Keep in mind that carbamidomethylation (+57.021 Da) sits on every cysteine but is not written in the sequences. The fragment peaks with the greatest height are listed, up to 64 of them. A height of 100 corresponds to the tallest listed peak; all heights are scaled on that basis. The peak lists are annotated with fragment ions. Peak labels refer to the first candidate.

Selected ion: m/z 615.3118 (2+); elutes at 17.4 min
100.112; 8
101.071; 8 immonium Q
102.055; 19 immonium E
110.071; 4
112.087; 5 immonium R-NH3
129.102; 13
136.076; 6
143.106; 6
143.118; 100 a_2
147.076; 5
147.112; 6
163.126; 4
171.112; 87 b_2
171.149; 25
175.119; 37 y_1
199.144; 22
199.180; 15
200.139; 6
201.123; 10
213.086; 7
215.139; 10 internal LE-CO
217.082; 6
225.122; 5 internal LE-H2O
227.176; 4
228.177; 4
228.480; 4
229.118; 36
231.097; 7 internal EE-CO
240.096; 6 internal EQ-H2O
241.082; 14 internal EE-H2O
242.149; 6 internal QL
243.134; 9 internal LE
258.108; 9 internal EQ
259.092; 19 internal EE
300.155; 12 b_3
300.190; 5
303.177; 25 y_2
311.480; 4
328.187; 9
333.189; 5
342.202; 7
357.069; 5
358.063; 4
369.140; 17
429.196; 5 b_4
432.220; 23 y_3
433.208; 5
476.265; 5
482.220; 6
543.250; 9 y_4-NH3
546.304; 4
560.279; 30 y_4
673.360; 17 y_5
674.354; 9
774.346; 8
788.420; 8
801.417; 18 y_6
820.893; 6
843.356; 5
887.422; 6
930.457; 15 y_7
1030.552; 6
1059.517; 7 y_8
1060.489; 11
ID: GLEEQLQEQR (very strong)
Chemical formula: C50H84N16O20 | Precursor error: +3.5 ppm | Bonds covered: 8 of 9 | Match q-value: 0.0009 | Observed mass: 1228.609 Da

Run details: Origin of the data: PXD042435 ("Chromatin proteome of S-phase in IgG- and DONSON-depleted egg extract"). The sample under study is from Xenopus laevis. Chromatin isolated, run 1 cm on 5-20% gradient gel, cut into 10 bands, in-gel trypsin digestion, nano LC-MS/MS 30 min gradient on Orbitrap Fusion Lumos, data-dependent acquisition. Sample conditions: material: egg extract replicating chromatin; fraction: band 08. Protein cleavage by trypsin. Instrument | Orbitrap Fusion Lumos.